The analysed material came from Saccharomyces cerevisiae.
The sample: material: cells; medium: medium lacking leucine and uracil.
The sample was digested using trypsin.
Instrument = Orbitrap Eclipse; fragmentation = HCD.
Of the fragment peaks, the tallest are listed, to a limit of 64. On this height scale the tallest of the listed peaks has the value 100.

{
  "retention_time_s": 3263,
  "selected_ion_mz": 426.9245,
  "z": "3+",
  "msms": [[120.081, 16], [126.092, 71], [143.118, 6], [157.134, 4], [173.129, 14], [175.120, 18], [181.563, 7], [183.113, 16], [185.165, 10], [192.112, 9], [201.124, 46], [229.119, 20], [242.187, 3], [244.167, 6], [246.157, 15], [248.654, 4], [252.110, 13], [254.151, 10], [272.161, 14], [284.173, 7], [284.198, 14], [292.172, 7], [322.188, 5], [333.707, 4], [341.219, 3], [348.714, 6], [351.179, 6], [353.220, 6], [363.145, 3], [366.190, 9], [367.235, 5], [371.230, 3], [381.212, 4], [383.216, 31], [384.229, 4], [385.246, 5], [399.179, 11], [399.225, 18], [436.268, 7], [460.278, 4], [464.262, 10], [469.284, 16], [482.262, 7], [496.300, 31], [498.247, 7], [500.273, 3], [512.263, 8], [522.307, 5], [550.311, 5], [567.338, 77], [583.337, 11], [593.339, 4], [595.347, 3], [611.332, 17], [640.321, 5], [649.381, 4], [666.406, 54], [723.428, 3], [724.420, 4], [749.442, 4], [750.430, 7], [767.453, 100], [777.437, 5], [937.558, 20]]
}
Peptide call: LDLK(+42.01)TVALHAR
P(correct): 99%
Mods: acetylation on K4
Molecular formula: C57H99N17O16
Theoretical neutral mass: 1277.7456 Da
Mass error: +4.8 ppm
Bond coverage: 10 of 10
From protein: TATA-box-binding protein (SPT15, P13393)
Position in protein: 80-90
Labelled peaks:
126.092: imm. K(ac)-NH3
143.118: imm. K(ac)
175.120: y1+
192.112: y3++
201.124: a2+
229.119: b2+
244.167: int(K(+42.01)T-CO)
246.157: y2+
248.654: y4++
254.151: int(K(+42.01)T-H2O)
272.161: int(K(+42.01)T)
284.173: y5++
284.198: int(LK(+42.01))
322.188: int(ALH)
333.707: y6++
353.220: int(K(+42.01)TV-H2O)
366.190: y3-NH3+
367.235: int(LK(+42.01)T-H2O)
371.230: int(K(+42.01)TV)
383.216: y3+
384.229: y7++
385.246: int(LK(+42.01)T)
399.225: int(DLK(+42.01))
460.278: y8-H2O++
469.284: y8++
496.300: y4+
500.273: int(DLK(+42.01)T)
550.311: y5-NH3+
567.338: y5+
583.337: y10++
595.347: b5-H2O+
649.381: y6-NH3+
666.406: y6+
749.442: y7-H2O+
750.430: y7-NH3+
767.453: y7+
937.558: y8+